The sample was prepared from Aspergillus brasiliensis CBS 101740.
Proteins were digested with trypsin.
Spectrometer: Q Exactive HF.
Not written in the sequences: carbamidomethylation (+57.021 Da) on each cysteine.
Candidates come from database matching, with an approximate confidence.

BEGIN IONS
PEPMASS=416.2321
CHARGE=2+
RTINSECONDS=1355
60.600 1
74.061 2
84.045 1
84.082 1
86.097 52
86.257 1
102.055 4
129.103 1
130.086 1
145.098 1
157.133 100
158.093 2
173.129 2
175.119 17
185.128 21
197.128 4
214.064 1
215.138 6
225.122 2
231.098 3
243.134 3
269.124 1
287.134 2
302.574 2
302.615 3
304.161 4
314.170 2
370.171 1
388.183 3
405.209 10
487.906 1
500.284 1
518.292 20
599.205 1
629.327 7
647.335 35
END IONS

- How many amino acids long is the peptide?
  The peptide is 7 residues long.

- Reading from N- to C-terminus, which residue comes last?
  R, that is, arginine.

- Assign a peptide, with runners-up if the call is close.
  AIELTER, probability 99%

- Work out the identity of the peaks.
  T immonium 74.06; E-18 immonium 84.05; L/I immonium 86.10; E immonium 102.06; a2 157.13; y1-17 158.09; y1 175.12; b2 185.13; int(LT-18) 197.13; int(LT) 215.14; int(IE-18) 225.12; int(TE) 231.10; int(IE) 243.13; y2-17 287.13; y2 304.16; b3 314.17; y3-17 388.18; y3 405.21; y4-18 500.28; y4 518.29; y5-18 629.33; y5 647.34

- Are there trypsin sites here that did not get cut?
  No site was missed.